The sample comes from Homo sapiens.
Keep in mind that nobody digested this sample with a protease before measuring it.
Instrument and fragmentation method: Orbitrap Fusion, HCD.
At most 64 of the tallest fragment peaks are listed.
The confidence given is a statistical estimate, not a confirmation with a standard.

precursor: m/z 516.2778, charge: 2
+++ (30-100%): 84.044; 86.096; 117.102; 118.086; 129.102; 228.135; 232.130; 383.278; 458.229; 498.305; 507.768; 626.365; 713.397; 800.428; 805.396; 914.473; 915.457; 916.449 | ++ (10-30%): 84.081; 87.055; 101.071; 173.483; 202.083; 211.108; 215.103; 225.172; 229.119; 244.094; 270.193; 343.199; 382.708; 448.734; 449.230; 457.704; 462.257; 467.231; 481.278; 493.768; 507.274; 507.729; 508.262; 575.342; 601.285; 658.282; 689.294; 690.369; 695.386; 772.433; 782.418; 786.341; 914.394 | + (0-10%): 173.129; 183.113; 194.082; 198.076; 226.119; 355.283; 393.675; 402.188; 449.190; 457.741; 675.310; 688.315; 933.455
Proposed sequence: RIIDQSSNV
Assignment confidence: confident
Other candidates: -
Formula: C42H74N14O16
Calculated mass: 1030.5407 Da
Error: +0.3 ppm
Intensity explained: 45%
Backbone bonds with an ion: 7 of 8
From protein: Rab GTPase-activating protein 1-like (RABGAP1L, Q5R372)
Location: 181-189
Organism: Homo sapiens
Observed mass: 1030.541 Da
What each peak is:
m/z 498.305: b4
m/z 800.428: b7
m/z 626.365: b5
m/z 914.473: b8
m/z 86.096: imm. L/I
m/z 118.086: y1
m/z 84.044: imm. Q-NH3
m/z 507.768: prec-NH3 2+
m/z 383.278: b3
m/z 713.397: b6
m/z 232.130: y2
m/z 507.274: prec-H2O 2+
m/z 448.734: b8-H2O 2+
m/z 87.055: imm. N
m/z 782.418: b7-H2O
m/z 772.433: a7
m/z 101.071: imm. Q
m/z 449.230: b8-NH3 2+
m/z 695.386: b6-H2O
m/z 215.103: y2-NH3
m/z 270.193: b2
m/z 481.278: b4-NH3
m/z 355.283: a3
m/z 457.741: b8 2+
Likely interfering peptide: VQDDIKESV [z=2] - b2 228.135, y4 462.257, y5 575.342, y6 690.369, y7 805.396, y8 933.455